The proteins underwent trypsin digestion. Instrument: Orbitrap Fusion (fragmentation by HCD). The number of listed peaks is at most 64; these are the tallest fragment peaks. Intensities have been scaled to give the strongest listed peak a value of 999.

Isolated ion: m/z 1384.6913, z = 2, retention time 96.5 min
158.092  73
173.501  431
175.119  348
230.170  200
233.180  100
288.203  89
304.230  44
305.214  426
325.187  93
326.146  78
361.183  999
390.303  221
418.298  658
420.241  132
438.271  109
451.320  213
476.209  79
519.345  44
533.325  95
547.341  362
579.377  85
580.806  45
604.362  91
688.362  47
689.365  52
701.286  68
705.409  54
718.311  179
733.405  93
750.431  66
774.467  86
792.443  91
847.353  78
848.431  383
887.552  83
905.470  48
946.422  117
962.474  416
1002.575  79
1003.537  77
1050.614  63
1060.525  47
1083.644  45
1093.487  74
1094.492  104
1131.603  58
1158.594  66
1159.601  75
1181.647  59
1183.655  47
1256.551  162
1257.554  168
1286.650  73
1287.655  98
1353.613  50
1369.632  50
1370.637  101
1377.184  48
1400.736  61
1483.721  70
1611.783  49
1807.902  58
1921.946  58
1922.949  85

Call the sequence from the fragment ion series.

The precursor m/z of 1384.6913 at charge 2+ translates to a neutral mass of 2767.368 Da.

y ladder, read from the C-terminal end, beginning with water plus a proton (19.018):
y1 175.119: +156.101 = R
y(n) 361.183: +186.064 = a gap that fits W, or A + D, or E + G (order open)
y(n) 476.209: +115.026 = D
y(n) 718.311: +242.102 = a gap that fits N + Q (order open)
y(n) 847.353: +129.042 = E
y(n) 946.422: +99.069 = V
y(n) 1093.487: +147.065 = F
y(n) 1256.551: +163.064 = Y
y(n) 1369.632: +113.081 = L/I
What remains between the final y ion and the whole peptide (MH+)? 1398.74 = a gap of unknown composition

b series read N-terminus first; origin at a proton (1.007):
b1 418.298: +417.291 = L/I with the terminal +304.21
b2 547.341: +129.043 = E
b3 604.362: +57.021 = G
b4 733.405: +129.043 = E
b5 848.431: +115.026 = D
b6 962.474: +114.043 = N
b8 1158.594: +196.120 = a gap that fits P + V (order open)
b9 1286.650: +128.056 = Q

Given the precursor mass, the b ion at 1286.650 and the y ion at 1369.632 break bonds that are 113.10 apart: L/I

Sequence with mass gaps: (+304.21)-LEGEDN[gap 196.120]QLLYFVE[gap 242.102]D[gap 186.064]R. Each L may be isoleucine.

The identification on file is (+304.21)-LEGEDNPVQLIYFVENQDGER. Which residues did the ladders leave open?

196.120: PV, 196.121 by calculation
242.102: NQ, 242.102 by calculation
186.064: GE, 186.064 by calculation
The whole peptide comes to 2767.363 Da, against 2767.368 measured.

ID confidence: 0.99
Annotated peaks: 158.092: y1-NH3+ | 175.119: y1+ | 305.214: tag ion | 325.187: internal PVQ | 361.183: y3+ | 390.303: a1+ | 418.298: b1+ | 438.271: internal PVQL | 476.209: y4+ | 519.345: a2+ | 547.341: b2+ | 604.362: b3+ | 701.286: y6-NH3+ | 705.409: a4+ | 718.311: y6+ | 733.405: b4+ | 847.353: y7+ | 848.431: b5+ | 946.422: y8+ | 962.474: b6+ | 1093.487: y9+ | 1158.594: b8+ | 1159.601: b8+ 13C | 1256.551: y10+ | 1257.554: y10+ 13C | 1286.650: b9+ | 1287.655: b9+ 13C | 1369.632: y11+